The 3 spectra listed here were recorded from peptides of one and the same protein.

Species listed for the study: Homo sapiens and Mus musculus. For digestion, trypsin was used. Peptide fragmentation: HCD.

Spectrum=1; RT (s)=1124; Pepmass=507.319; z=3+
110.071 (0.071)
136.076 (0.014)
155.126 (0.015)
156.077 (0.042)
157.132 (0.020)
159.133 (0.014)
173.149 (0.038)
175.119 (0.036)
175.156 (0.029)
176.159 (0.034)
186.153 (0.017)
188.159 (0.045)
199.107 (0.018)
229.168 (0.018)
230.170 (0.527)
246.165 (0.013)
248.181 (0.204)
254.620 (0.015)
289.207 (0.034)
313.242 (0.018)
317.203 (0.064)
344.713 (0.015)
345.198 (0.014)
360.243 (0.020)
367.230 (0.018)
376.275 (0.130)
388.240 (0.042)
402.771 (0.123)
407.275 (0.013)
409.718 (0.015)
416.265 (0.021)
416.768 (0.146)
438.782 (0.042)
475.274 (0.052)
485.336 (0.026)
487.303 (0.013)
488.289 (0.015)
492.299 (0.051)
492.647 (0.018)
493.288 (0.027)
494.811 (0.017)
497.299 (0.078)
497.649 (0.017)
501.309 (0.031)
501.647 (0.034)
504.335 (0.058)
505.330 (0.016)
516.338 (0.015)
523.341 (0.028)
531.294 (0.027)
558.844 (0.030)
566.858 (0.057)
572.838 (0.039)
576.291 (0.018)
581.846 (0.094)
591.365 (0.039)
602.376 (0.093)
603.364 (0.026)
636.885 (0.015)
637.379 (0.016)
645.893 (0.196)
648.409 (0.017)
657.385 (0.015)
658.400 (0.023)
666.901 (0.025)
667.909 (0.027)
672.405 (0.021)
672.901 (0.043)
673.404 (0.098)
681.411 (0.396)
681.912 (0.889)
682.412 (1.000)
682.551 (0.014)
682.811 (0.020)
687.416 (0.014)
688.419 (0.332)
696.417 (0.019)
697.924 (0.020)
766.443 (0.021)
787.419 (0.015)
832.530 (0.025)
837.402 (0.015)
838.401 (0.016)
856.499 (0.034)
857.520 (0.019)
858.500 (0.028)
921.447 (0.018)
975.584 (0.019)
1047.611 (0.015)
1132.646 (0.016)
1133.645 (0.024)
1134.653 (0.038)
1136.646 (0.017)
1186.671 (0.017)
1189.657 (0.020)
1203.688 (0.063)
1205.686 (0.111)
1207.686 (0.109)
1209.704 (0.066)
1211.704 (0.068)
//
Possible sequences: {"(tmt)-SASK(tmt)PSQK(tmt)": 0.99}
What each peak is: 230.17 tag ion; 688.42 y4; 416.77 b4(2+); 376.28 y1; 602.38 y7(2+); 317.20 b1; 504.34 y2; 566.86 y6(2+); 475.27 b3; 388.24 b2; 572.84 b7(2+); 591.37 y3; 501.65 precursor-NH3(3+); 289.21 a1; 523.34 y5(2+); 832.53 b4; 360.24 a2; 344.71 y4(2+); 487.30 y2-NH3

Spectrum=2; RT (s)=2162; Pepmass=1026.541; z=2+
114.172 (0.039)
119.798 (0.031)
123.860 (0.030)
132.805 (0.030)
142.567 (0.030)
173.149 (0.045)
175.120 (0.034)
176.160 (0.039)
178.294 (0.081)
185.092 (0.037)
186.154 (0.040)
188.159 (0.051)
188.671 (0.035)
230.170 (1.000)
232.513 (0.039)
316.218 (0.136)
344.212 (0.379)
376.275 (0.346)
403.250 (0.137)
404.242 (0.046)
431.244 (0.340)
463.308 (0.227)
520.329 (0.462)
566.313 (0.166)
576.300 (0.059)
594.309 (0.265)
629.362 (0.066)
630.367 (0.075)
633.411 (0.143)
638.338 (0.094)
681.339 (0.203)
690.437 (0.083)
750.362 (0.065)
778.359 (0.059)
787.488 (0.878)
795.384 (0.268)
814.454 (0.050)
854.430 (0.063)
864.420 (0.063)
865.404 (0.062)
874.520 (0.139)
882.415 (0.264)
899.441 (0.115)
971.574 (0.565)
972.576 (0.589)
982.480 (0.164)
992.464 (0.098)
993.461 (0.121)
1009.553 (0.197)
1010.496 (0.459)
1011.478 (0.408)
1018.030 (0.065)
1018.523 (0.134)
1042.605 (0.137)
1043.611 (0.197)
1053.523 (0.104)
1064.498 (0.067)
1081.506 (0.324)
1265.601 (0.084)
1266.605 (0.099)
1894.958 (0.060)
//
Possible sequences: {"(tmt)-NSYSNSQAPSPGLGSK(tmt)": 0.99}
What each peak is: 230.17 tag ion; 787.49 y6; 972.58 y8 M+1; 971.57 y8; 520.33 y3; 344.21 b1; 376.28 y1; 431.24 b2; 1081.51 b8; 795.38 b5; 594.31 b3; 882.42 b6; 463.31 y2; 681.34 b4; 566.31 a3; 633.41 y4; 874.52 y7; 1042.61 y9; 403.25 a2; 316.22 a1; 1018.52 precursor-NH3(2+) M+1; 993.46 b7-H2O M+1; 1053.52 a8; 1266.61 b10 M+1; 992.46 b7-H2O; 1265.60 b10; 690.44 y5; 1064.50 b8-NH3; 629.36 y11(2+); 1018.03 precursor-NH3(2+); 778.36 b5-NH3; 576.30 b3-H2O; 185.09 int(PS)

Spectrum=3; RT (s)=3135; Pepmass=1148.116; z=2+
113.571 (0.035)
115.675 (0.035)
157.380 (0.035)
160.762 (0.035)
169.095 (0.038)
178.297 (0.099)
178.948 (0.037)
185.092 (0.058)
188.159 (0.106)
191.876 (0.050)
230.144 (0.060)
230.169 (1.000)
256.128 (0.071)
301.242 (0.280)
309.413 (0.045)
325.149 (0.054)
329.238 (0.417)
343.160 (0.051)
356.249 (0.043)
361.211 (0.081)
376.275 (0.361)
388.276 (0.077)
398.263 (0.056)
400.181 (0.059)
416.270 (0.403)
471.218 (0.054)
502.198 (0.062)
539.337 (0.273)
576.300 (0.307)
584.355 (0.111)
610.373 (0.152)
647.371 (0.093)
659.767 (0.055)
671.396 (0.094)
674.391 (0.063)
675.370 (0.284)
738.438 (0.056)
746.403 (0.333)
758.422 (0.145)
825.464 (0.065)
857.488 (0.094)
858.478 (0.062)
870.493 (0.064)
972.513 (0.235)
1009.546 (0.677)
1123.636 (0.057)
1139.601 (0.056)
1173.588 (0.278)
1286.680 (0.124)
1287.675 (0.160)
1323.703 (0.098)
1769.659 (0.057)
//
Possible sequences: {"(tmt)-VSPASSVDSNIPSSQAYK(tmt)": 0.99}
What each peak is: 230.17 tag ion; 1009.55 y7; 329.24 b1; 416.27 b2; 376.28 y1; 301.24 a1; 1173.59 b10; 539.34 y2; 972.51 b8; 1287.68 b11 M+1; 610.37 y3; 758.42 b6; 1286.68 b11; 584.36 b4; 1323.70 y10; 857.49 b7; 671.40 b5; 388.28 a2; 256.13 int(SPA); 825.46 y5; 400.18 int(PSSQ); 185.09 int(SP); 738.44 y4; 1139.60 precursor-NH3(2+); 398.26 b2-H2O; 471.22 int(PSSQA); 343.16 int(SPAS); 169.10 int(PA)

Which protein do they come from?
AF4/FMR2 family member 4 (Aff4, Q9ESC8, Mus musculus).

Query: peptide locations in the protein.
VSPASSVDSNIPSSQAYK (481-498), SASKPSQK (627-634), NSYSNSQAPSPGLGSK (1031-1046).

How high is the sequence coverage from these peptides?
Of 1160 residues, they cover 42 (4%).